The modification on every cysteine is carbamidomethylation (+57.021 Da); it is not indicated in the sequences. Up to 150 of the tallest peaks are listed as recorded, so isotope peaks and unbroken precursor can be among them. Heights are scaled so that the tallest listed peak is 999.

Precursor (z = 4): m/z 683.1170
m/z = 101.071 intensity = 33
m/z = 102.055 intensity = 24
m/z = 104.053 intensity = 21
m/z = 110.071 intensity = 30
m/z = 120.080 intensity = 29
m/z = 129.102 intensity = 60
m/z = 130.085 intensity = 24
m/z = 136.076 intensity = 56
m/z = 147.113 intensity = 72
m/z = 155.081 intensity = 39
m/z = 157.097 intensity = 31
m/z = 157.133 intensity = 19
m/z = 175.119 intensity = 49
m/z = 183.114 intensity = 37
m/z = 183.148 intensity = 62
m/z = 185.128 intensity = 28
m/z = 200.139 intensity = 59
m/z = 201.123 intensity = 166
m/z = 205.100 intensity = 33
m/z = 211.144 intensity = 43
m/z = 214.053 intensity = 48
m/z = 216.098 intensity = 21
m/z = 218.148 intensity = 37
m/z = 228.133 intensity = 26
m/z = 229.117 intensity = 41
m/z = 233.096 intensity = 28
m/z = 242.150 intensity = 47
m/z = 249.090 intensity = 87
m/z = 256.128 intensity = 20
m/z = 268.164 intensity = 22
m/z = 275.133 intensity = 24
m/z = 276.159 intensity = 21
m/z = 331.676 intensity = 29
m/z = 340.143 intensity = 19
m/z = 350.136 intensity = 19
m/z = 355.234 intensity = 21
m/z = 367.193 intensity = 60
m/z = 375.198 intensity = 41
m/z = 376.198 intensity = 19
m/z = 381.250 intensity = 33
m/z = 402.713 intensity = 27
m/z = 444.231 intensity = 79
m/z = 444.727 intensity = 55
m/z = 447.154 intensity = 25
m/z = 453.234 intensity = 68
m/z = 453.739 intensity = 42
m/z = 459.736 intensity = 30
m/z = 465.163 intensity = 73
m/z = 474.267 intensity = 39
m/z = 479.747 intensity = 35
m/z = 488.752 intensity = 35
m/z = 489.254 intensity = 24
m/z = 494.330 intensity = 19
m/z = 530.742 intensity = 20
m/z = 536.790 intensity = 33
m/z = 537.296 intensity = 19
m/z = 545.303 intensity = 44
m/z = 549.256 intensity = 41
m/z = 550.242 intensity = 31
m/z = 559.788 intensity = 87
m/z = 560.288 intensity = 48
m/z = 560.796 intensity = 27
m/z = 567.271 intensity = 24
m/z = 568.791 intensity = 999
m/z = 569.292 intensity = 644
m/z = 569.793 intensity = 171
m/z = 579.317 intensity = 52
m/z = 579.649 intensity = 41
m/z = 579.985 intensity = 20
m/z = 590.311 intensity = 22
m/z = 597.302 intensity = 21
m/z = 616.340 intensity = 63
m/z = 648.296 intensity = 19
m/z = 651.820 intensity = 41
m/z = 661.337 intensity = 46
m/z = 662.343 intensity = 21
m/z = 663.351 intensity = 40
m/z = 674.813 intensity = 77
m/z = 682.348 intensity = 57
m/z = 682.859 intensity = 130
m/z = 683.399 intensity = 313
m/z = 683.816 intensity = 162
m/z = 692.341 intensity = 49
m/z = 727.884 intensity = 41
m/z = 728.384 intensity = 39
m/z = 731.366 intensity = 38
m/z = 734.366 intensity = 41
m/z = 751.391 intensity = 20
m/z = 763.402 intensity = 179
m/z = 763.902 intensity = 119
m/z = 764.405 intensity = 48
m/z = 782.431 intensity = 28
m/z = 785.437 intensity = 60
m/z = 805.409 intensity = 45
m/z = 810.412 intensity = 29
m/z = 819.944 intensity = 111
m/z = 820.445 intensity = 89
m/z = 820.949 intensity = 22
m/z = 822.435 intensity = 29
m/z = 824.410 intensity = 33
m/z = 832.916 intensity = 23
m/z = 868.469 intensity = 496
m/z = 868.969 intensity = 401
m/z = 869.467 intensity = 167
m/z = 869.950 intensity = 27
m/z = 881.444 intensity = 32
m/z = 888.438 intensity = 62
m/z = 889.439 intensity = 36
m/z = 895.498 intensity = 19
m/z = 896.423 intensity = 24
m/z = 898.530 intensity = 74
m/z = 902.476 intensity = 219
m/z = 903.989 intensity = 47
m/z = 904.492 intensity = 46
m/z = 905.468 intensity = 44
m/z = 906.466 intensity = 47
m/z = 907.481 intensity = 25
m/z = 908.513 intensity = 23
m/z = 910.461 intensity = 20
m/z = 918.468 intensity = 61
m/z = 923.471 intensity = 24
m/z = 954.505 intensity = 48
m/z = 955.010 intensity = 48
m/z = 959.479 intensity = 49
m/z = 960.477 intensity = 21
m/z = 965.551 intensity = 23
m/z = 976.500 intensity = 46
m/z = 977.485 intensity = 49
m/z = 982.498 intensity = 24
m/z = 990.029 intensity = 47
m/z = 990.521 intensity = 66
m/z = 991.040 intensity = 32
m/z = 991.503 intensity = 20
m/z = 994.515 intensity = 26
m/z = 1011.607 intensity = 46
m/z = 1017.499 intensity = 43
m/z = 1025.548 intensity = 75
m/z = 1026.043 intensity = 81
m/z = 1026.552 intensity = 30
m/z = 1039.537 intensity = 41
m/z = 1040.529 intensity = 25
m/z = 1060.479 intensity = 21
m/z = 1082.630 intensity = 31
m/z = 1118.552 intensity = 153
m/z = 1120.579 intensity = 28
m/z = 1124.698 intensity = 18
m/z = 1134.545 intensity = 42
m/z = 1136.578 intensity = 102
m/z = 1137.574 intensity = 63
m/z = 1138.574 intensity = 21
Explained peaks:
175.119 y_1 +R
375.198 y_3 +AE
474.267 y_4 +V
545.303 y_5 +A
616.340 y_6 +A
731.366 y_7 +D
959.479 y_9 +EV
727.884 y_13 2+
763.402 y_14 2+ +A
819.944 y_15 2+ +L
868.469 y_16 2+ +P
579.317 y_16 3+
903.989 y_17 2+ +A
954.505 y_18 2+ +T
990.029 y_19 2+ +A
1025.548 y_20 2+ +A
228.133 b_2 +QV
567.271 b_5 +AMH
751.391 b_7 +IA
822.435 b_8 +A
923.471 b_9 +T
994.515 b_10 +A
549.256 b_5-H2O
550.242 b_5-NH3
275.133 b_5-H2O 2+
331.676 b_6-H2O 2+
734.366 b_7-NH3
367.193 b_7-H2O 2+
805.409 b_8-NH3
402.713 b_8-H2O 2+
905.468 b_9-H2O
453.234 b_9-H2O 2+
976.500 b_10-H2O
977.485 b_10-NH3
488.752 b_10-H2O 2+
101.071 a_1
200.139 a_2
242.150 int AAV
340.143 int AMH
102.055 E immonium
104.053 M immonium
110.071 H immonium
376.198 y_3 isotope
453.739 b_9-H2O 2+ isotope
489.254 b_10-H2O 2+ isotope
579.649 y_16 3+ isotope
579.985 y_16 3+ 2nd isotope
728.384 y_13 2+ isotope
763.902 y_14 2+ isotope
764.405 y_14 2+ 2nd isotope
820.445 y_15 2+ isotope
820.949 y_15 2+ 2nd isotope
868.969 y_16 2+ isotope
869.467 y_16 2+ 2nd isotope
904.492 y_17 2+ isotope
906.466 b_9-H2O isotope
955.010 y_18 2+ isotope
960.477 y_9 isotope
1026.043 y_20 2+ isotope
1026.552 y_20 2+ 2nd isotope
Match: QVAMHIAATAPLAIRPEEVDAAVAER
Assignment confidence: 99%
Chemical formula: C118H197N35O37S; Theoretical neutral mass: 2728.4330 Da; Error: +2.1 ppm; Explained intensity: 38%; Cleavages seen: 17 of 25; Order not shown by the fragments: Q1-V2, A3-H5, I14-E17, E18-V19, A24-E25
Probable second peptide in the scan: TM[Oxidation]TDPLGDMLTR, 2+, precursor 683.82. Ions: b_2 249.090, b_3 350.136, b_4 465.163, y_6 692.341, y_8 902.476, y_9 1017.499, y_10 1118.552

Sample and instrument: The digestion used trypsin. Fragmentation: HCD; instrument: Orbitrap Exploris 480.